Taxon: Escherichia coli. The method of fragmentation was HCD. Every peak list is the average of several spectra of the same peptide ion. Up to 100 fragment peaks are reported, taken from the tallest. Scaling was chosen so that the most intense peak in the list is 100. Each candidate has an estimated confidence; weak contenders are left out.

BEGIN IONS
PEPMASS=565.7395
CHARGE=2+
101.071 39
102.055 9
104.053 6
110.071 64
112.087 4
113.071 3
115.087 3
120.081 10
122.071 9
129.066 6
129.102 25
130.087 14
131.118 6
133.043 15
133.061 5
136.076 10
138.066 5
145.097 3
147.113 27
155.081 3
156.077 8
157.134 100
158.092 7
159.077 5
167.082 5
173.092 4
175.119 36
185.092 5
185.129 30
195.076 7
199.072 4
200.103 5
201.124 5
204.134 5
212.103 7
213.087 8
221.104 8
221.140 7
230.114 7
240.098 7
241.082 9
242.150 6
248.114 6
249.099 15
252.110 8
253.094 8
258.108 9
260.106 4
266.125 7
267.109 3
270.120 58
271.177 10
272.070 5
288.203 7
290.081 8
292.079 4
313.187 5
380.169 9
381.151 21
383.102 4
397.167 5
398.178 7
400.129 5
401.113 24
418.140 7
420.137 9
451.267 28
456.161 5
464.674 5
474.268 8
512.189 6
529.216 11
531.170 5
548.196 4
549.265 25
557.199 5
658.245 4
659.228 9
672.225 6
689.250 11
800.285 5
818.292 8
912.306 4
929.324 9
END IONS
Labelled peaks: 101.071 imm(Q) | 102.055 imm(E) | 104.053 imm(M) | 110.071 imm(H) | 133.043 imm(C(cam)) | 133.061 y1 | 157.134 a2 | 185.129 b2 | 252.110 y2-H2O | 253.094 y2-NH3 | 270.120 y2 | 313.187 b3 | 380.169 y3-H2O | 381.151 y3-NH3 | 397.167 internal-MQH | 398.178 y3 | 400.129 internal-QEC[Carbamidomethyl]-H2O | 418.140 internal-QEC[Carbamidomethyl] | 420.137 internal-C[Carbamidomethyl]MQ | 464.674 y7-H2O++ | 512.189 y4-NH3 | 529.216 y4 | 557.199 internal-C[Carbamidomethyl]MQH | 672.225 y5-NH3 | 689.250 y5 | 800.285 y6-H2O | 818.292 y6 | 929.324 y7-NH3
Peptide: ALQEC[Carbamidomethyl]MQHN
Assignment confidence: very strong, 99%
Chemical formula: C44H71N15O16S2
Calculated mass: 1129.4645 Da
Intensity explained: 50%
Source protein: Succinate dehydrogenase flavoprotein subunit (sdhA, P0AC41)
Species: Escherichia coli